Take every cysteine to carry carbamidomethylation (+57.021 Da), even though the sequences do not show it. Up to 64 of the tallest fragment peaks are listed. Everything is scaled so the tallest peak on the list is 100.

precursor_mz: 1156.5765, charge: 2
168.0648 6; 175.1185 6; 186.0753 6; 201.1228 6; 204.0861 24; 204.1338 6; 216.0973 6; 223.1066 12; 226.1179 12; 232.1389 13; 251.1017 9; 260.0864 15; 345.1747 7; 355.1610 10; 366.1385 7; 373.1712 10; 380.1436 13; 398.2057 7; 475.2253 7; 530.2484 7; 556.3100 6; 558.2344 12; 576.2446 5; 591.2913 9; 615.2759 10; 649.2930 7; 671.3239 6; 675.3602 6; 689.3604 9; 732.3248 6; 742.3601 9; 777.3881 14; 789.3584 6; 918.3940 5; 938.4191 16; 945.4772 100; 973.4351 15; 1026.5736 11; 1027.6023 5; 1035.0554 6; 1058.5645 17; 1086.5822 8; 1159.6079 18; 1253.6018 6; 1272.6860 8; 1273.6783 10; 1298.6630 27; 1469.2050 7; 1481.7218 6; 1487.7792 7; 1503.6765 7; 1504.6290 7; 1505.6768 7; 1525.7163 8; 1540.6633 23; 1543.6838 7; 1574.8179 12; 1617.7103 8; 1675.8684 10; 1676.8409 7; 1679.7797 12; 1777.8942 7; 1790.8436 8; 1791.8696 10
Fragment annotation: {"y2 +GK": 204.1338, "y7": 777.3881, "y9 +PA": 945.4772, "y10 +L": 1058.5645, "y11 +T": 1159.6079, "y12 +L": 1272.6860, "y14 +SQ": 1487.7792, "y15 +S": 1574.8179, "y16 +T": 1675.8684, "b3 +SGD": 260.0864, "b4 +L": 373.1712, "b4-18": 355.1610, "a4": 345.1747, "int PATQC": 558.2344, "y12+i": 1273.6783}
Best match: SGDLYTTSSQLTLPATQCLAGK (0.99)
Modifications: only the fixed ones
Molecular formula: C98H162N26O36S
Precursor error: +0.8 ppm
Cleavages seen: 11 of 21
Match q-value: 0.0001
Taxon: Homo sapiens
Neutral mass: 2311.138 Da
Residues whose order the peaks leave open: S1-D3, Y5-T6, S9-Q10, P14-A15, T16-A20, G21-K22

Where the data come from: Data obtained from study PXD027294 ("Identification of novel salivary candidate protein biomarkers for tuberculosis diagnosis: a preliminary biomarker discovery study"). Sample: Homo sapiens. Experimental condition: material: saliva. Peptides were produced with trypsin as the protease. MS2 spectra: HCD, acquired on Q Exactive.